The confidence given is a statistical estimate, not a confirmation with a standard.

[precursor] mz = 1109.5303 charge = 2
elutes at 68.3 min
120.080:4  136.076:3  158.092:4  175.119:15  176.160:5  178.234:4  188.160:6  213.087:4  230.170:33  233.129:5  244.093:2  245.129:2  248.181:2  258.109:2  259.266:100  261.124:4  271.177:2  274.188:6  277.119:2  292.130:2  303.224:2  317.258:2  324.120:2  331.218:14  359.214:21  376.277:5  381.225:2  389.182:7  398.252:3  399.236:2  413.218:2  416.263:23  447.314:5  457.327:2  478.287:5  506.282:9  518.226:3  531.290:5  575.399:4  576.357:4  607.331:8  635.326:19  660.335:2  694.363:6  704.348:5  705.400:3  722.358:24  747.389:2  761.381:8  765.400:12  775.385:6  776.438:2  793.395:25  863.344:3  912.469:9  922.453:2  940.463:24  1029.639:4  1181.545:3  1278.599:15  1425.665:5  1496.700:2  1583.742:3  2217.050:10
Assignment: (tmt)-EFESAFPYQETEDQLR (confidence 0.99)
Calculated mass: 2217.0429 Da
Share of listed intensity explained: 66%
Cleavages seen: 12 of 15
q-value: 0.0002
Precursor neutral mass: 2217.046 Da
Order not fixed by the main ion series: Y8-E10, Q14-L15
Fragment ions: intact tag (230.170), b5 (793.395), b4 (722.358), b6 (940.463), y3 (416.263), b1 (359.214), b3 (635.326), y10 (1278.599), y1 (175.119), a1 (331.218), a5 (765.400), a6 (912.469), b2 (506.282), y6 (761.381), a3 (607.331), internal-PYQ (389.182), a4 (694.363), b5-H2O (775.385), internal-PY-CO (233.129), a2 (478.287), b4-H2O (704.348), y4 (531.290), y11 (1425.665), immonium F (120.080), y1-NH3 (158.092), internal-PY (261.124), immonium Y (136.076), internal-PYQE (518.226), y9 (1181.545), y3-H2O (398.252), y13 (1583.742), y3-NH3 (399.236), internal-DQ (244.093), y2-NH3 (271.177), internal-QE (258.109), y12 (1496.700), b6-H2O (922.453), internal-FP (245.129), internal-YQ (292.130), y5 (660.335), internal-FE (277.119)

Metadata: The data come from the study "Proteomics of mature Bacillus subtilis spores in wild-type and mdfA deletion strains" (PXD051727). Taxon: Bacillus subtilis PY79. Sample conditions: strain: PY79; material: mature spores; extract: high pH reversed-phase peptide fraction; fraction: 1. The proteins had been digested by trypsin. Acquisition was done on Orbitrap Fusion.